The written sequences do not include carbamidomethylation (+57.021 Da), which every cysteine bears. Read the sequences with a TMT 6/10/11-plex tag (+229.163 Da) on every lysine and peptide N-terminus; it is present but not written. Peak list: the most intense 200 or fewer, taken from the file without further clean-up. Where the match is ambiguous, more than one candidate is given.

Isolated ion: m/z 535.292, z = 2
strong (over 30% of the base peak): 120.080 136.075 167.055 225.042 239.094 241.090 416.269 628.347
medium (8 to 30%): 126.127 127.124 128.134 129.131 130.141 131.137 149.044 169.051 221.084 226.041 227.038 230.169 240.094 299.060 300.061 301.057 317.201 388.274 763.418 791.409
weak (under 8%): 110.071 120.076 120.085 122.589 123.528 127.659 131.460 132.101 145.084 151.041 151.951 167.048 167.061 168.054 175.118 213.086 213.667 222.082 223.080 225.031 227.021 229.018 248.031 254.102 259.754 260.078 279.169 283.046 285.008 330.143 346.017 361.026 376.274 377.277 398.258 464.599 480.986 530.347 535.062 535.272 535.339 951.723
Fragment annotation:
ion	m/z
F immonium	120.080
reporter ion	126.127
reporter ion	127.124
reporter ion	128.134
reporter ion	129.131
reporter ion	130.141
reporter ion	131.137
y1	132.101
Y immonium	136.075
whole tag	230.169
y2	279.169
b1	317.201
a2	388.274
b2-H2O	398.258
b2	416.269
b4	628.347
a5	763.418
b5	791.409
Top hit: SVPDYFL [0.90]
Modifications: only the fixed ones
Chemical formula: C49[13C]4H77N8[15N]O14
Share of listed intensity explained: 45%
Bonds covered: 5 of 6
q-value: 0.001
Source protein: Serine/threonine-protein phosphatase (CHLRE_09g391023v5, A0A2K3DE67)
Protein positions: 309-315
Organism: Chlamydomonas reinhardtii
Order taken from the database: P3-D4

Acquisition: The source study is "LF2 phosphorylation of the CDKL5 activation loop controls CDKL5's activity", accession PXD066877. Organism(s): Chlamydomonas reinhardtii. Recorded for this sample: method: TMT 6-plex, Q Exactive Plus. The enzyme used for digestion was trypsin. Fragmentation was done with HCD.